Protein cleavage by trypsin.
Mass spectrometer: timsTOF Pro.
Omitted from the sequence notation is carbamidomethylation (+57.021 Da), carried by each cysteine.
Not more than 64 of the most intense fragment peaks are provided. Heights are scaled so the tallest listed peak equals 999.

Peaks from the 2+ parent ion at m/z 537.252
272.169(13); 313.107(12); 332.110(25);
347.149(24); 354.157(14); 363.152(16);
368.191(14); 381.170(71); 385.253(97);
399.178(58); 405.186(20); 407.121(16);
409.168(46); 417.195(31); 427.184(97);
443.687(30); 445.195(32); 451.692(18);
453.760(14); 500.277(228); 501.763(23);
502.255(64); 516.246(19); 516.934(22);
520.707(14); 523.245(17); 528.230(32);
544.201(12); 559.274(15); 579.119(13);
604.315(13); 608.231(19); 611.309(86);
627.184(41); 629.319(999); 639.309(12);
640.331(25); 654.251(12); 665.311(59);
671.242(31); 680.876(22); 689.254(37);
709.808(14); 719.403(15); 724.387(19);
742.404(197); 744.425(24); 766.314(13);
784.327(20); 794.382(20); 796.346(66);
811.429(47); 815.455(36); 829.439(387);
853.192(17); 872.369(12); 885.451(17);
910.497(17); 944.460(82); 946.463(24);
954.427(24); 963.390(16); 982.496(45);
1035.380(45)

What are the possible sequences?
1) EDSIEDIPR (prob. 99%)

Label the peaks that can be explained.
y(2) = 272.17, y(3) = 385.25, y(4) = 500.28, y(5) = 629.32, y(6) = 742.40, y(7) = 829.44, y(8) = 944.46, b(3) = 332.11, b(4) = 445.20, b(6) = 689.25, y(5)-H2O = 611.31, y(6)-H2O = 724.39, y(7)-H2O = 811.43, b(4)-H2O = 427.18, b(6)-H2O = 671.24, b(7)-H2O = 784.33, a(4) = 417.20